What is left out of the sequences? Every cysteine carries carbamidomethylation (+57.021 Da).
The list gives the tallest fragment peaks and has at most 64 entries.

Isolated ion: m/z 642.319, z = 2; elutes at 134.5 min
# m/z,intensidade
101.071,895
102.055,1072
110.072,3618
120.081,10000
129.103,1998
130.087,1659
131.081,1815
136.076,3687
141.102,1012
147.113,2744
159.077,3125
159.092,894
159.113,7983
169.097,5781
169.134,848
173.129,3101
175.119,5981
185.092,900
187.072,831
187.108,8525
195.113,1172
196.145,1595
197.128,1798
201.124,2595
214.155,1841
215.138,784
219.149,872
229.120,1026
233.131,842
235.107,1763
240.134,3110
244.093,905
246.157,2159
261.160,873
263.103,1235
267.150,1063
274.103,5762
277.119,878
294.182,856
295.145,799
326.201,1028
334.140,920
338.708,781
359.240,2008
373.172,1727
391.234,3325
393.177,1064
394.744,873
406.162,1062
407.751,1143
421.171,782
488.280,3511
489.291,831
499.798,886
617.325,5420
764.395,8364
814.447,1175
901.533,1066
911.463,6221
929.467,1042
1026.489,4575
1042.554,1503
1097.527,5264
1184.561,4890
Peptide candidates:
1. VSADFFEEIAR (99%)
Modifications: none
Molecular formula: C58H86N14O19
Calculated monoisotopic mass: 1282.6194 Da
Matched intensity: 68%
Source protein: Transmembrane GTPase fzo-1 (fzo-1, Q23424)
Protein positions: 440-450
Neutral mass: 1282.623 Da
Residues whose order the peaks leave open: none
Fragment matches:
- immonium E, 102.055
- immonium F, 120.081
- int SA-CO, 131.081
- int SA, 159.077
- a2, 159.113
- b2-H2O, 169.097
- y1, 175.119
- int AD, 187.072
- b2, 187.108
- int DF-CO, 235.107
- b3-H2O, 240.134
- y2, 246.157
- int DF, 263.103
- int FF-CO, 267.150
- int SAD, 274.103
- int FE, 277.119
- int FF, 295.145
- int ADF, 334.140
- y3, 359.240
- b4, 373.172
- int FEE, 406.162
- int SADF, 421.171
- y4, 488.280
- y5, 617.325
- y6, 764.395
- y7, 911.463
- y8, 1026.489
- y9, 1097.527
- y10, 1184.561

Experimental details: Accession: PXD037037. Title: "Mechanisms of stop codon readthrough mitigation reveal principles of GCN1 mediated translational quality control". Species in the dataset: Caenorhabditis elegans and Homo sapiens. The protein sample was treated with trypsin for digestion. Acquired on Q Exactive HF with HCD.